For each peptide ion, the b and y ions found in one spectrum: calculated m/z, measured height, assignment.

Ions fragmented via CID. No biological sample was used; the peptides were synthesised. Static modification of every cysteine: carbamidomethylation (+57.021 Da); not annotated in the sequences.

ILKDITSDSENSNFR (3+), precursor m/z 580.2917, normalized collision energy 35
(175.119, 3) y(1)
(227.175, 13) b(2)
(319.156, 9) y(5) 2+
(322.187, 14) y(2)
(342.718, 4) b(6) 2+
(355.270, 3) b(3)
(383.678, 3) y(6) 2+
(386.234, 2) b(7) 2+
(427.194, 12) y(7) 2+
(436.230, 21) y(3)
(443.748, 20) b(8) 2+
(470.297, 4) b(4)
(484.707, 7) y(8) 2+
(487.264, 15) b(9) 2+
(523.262, 41) y(4)
(528.223, 22) y(9) 2+
(551.785, 40) b(10) 2+
(583.381, 7) b(5)
(608.806, 21) b(11) 2+
(635.289, 3) y(11) 2+
(637.305, 100) y(5)
(652.322, 16) b(12) 2+
(684.429, 24) b(6)
(692.802, 4) y(12) 2+
(709.344, 10) b(13) 2+
(756.850, 38) y(13) 2+
(766.348, 20) y(6)
(771.461, 11) b(7)
(782.878, 9) b(14) 2+
(813.392, 15) y(14) 2+
(853.380, 16) y(7)
(886.488, 20) b(8)
(968.407, 6) y(8)
(973.520, 9) b(9)
(1055.439, 2) y(9)
(1102.563, 8) b(10)

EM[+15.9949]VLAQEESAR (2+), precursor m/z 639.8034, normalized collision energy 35
(246.156, 4) y(2)
(277.085, 6) b(2)
(333.188, 13) y(3)
(376.154, 6) b(3)
(452.230, 2) y(8) 2+
(462.231, 19) y(4)
(489.238, 6) b(4)
(501.764, 8) y(9) 2+
(560.275, 6) b(5)
(575.282, 3) y(10) 2+
(591.273, 45) y(5)
(688.333, 3) b(6)
(719.332, 67) y(6)
(790.369, 100) y(7)
(817.376, 2) b(7)
(903.453, 36) y(8)
(946.419, 2) b(8)
(1002.521, 17) y(9)
(1033.451, 1) b(9)

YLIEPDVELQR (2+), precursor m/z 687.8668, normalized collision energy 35
(277.155, 23) b(2)
(303.178, 1) y(2)
(390.239, 11) b(3)
(416.262, 3) y(3)
(428.730, 17) y(7) 2+
(493.251, 1) y(8) 2+
(519.281, 26) b(4)
(545.304, 6) y(4)
(549.793, 8) y(9) 2+
(606.335, 2) y(10) 2+
(644.373, 3) y(5)
(759.400, 2) y(6)
(830.429, 2) b(7)
(856.452, 100) y(7)
(959.472, 1) b(8)
(985.495, 30) y(8)
(1098.579, 21) y(9)

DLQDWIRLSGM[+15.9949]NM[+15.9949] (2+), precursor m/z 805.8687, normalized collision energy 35
(280.096, 12) y(2)
(357.177, 4) b(3)
(427.132, 8) y(3)
(472.204, 6) b(4)
(484.153, 40) y(4)
(571.185, 32) y(5)
(658.283, 17) b(5)
(666.324, 8) b(11) 2+
(684.269, 33) y(6)
(691.813, 20) y(11) 2+
(723.346, 24) b(12) 2+
(748.355, 7) y(12) 2+
(771.367, 38) b(6)
(840.370, 73) y(7)
(927.468, 37) b(7)
(953.454, 23) y(8)
(1040.552, 54) b(8)
(1127.584, 100) b(9)
(1139.534, 9) y(9)
(1184.606, 12) b(10)
(1254.561, 12) y(10)
(1331.641, 21) b(11)
(1445.684, 6) b(12)

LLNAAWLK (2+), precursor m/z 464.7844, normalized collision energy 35
(147.113, 3) y(1)
(227.175, 29) b(2)
(260.197, 3) y(2)
(341.218, 7) b(3)
(351.700, 3) y(6) 2+
(408.242, 2) y(7) 2+
(412.255, 5) b(4)
(446.276, 7) y(3)
(483.293, 3) b(5)
(517.313, 11) y(4)
(588.350, 12) y(5)
(669.372, 2) b(6)
(702.393, 100) y(6)
(782.456, 3) b(7)
(815.477, 5) y(7)

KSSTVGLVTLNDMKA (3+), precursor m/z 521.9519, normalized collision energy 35
(218.150, 8) y(2)
(289.634, 2) y(5) 2+
(337.198, 11) b(7) 2+
(346.176, 6) y(6) 2+
(349.190, 10) y(3)
(386.732, 43) b(8) 2+
(396.700, 26) y(7) 2+
(404.214, 4) b(4)
(437.256, 44) b(9) 2+
(446.234, 19) y(8) 2+
(464.217, 13) y(4)
(493.798, 24) b(10) 2+
(503.282, 25) b(5)
(531.287, 2) y(10) 2+
(550.819, 9) b(11) 2+
(560.304, 7) b(6)
(578.260, 46) y(5)
(580.821, 3) y(11) 2+
(608.333, 14) b(12) 2+
(631.345, 2) y(12) 2+
(673.388, 62) b(7)
(674.861, 36) y(13) 2+
(691.344, 22) y(6)
(718.377, 8) y(14) 2+
(737.900, 100) b(14) 2+
(772.456, 26) b(8)
(792.392, 43) y(7)
(873.504, 11) b(9)
(891.460, 4) y(8)
(986.588, 2) b(10)

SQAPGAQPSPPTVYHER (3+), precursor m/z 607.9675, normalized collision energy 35
(216.098, 9) b(2)
(287.135, 13) b(3)
(499.756, 6) y(8) 2+
(512.246, 10) b(6)
(591.799, 11) y(10) 2+
(640.305, 3) b(7)
(655.828, 2) y(11) 2+
(719.857, 2) y(13) 2+
(759.870, 2) b(15) 2+
(768.384, 100) y(14) 2+
(804.400, 42) y(6)
(824.390, 2) b(9)
(998.505, 1) y(8)

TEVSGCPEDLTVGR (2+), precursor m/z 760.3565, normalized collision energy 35
(231.098, 5) b(2)
(232.140, 4) y(2)
(330.166, 7) b(3)
(331.209, 4) y(3)
(417.198, 4) b(4)
(432.257, 14) y(4)
(474.219, 3) b(5)
(523.750, 1) y(9) 2+
(545.341, 8) y(5)
(595.777, 3) y(11) 2+
(634.250, 20) b(6)
(645.311, 50) y(12) 2+
(660.367, 6) y(6)
(709.833, 2) y(13) 2+
(789.410, 2) y(7)
(860.345, 3) b(8)
(886.463, 100) y(8)
(975.372, 6) b(9)
(1046.494, 16) y(9)
(1088.456, 9) b(10)
(1103.515, 23) y(10)
(1189.504, 4) b(11)
(1190.547, 39) y(11)
(1288.573, 8) b(12)
(1289.615, 10) y(12)